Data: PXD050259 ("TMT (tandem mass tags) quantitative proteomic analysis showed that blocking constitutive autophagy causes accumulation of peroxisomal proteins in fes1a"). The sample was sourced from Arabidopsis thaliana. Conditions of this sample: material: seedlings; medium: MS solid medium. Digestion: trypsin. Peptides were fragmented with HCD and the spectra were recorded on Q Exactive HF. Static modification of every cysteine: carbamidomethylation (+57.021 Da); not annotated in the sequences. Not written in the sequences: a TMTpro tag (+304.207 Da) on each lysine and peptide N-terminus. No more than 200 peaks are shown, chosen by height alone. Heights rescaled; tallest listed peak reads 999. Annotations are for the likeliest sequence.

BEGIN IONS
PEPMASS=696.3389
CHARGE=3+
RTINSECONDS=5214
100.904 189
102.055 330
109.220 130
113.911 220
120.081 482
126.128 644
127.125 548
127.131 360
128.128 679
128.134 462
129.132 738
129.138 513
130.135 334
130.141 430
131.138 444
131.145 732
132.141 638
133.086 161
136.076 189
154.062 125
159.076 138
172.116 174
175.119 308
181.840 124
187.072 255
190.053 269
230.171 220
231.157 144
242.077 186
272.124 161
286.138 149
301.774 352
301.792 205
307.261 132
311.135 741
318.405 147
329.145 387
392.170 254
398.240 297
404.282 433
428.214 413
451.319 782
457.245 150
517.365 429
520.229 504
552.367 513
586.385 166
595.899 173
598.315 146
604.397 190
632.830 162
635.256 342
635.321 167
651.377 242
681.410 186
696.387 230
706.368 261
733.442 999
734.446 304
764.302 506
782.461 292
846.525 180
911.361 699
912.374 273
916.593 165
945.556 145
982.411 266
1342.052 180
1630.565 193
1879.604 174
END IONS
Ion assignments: 175.12 = y1 | 392.17 = y3 | 520.23 = y4 | 635.26 = y5 | 764.30 = y6 | 911.36 = y7 | 982.41 = y8 | 404.28 = b1 | 517.37 = b2 | 604.40 = b3 | 733.44 = b4 | 846.53 = b5 | 586.39 = b3-H2O | 286.14 = int. LGD | 102.06 = imm(E) | 120.08 = imm(F) | 126.13 = reporter | 127.13 = reporter | 127.13 = reporter | 128.13 = reporter | 128.13 = reporter | 129.13 = reporter | 129.14 = reporter | 130.14 = reporter | 130.14 = reporter | 131.14 = reporter | 131.15 = reporter | 132.14 = reporter | 734.45 = b4 13C
Rank 1: VISELGDSAFEDQCGR
ID confidence: almost certain
Monoisotopic mass: 2085.9962 Da; Mass error: -0.6 ppm; Matched intensity: 57%; Bond coverage: 12 of 15; Precursor neutral mass: 2085.995 Da; Order not fixed by the main ion series: G6-S8, C14-G15